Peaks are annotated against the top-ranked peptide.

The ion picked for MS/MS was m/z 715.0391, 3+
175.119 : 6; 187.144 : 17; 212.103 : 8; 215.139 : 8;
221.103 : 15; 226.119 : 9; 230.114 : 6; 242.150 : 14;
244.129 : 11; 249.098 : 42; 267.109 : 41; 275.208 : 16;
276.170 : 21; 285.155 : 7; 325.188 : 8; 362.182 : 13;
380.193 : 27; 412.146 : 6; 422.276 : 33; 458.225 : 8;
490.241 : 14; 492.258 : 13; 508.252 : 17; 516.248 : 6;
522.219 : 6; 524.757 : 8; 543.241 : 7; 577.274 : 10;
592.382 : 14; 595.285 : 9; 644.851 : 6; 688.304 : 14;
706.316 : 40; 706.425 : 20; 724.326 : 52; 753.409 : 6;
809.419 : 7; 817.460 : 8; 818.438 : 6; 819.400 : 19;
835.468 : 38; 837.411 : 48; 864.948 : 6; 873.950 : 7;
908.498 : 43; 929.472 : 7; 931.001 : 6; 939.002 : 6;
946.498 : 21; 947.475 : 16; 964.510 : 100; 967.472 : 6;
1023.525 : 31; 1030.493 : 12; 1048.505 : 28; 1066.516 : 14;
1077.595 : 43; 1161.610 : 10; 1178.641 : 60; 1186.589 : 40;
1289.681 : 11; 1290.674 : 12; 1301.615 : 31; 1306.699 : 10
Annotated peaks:
275.208  y2
422.276  y3
592.382  y5
706.425  y6
835.468  y7
964.510  y8
1077.595  y9
1178.641  y10
1306.699  y11
818.438  y14++
939.002  y16++
267.109  b2
380.193  b3
508.252  b4
595.285  b5
724.326  b6
837.411  b7
1066.516  b9
817.460  y7-H2O
946.498  y8-H2O
1289.681  y11-NH3
644.851  y11-H2O++
873.950  y15-NH3++
249.098  b2-H2O
362.182  b3-H2O
490.241  b4-H2O
577.274  b5-H2O
706.316  b6-H2O
819.400  b7-H2O
1048.505  b9-H2O
524.757  b9-H2O++
809.419  a7
187.144  internal TI-CO
212.103  internal QT-H2O
215.139  internal TI
230.114  internal QT
242.150  internal LQ
276.170  internal FK
285.155  internal NGI
458.225  internal LQSE
1290.674  y11-NH3 isotope
Call: EHLQSELQTIEENGIFKK
ID confidence: 0.99
Calculated monoisotopic mass: 2142.0957 Da
Backbone bonds with an ion: 14 of 17
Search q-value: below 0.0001
Source protein: 2-amino-3-ketobutyrate coenzyme A ligase (kbl, A5FM40)
Protein's organism: Flavobacterium johnsoniae
Measured neutral mass: 2142.095 Da
Order not fixed by the main ion series: E1-H2, G14-I15

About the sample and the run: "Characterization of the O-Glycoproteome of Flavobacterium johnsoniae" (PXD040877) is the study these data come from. The sample was prepared from Flavobacterium johnsoniae UW101. Cleaved with trypsin. Spectra were acquired on Orbitrap Fusion Lumos.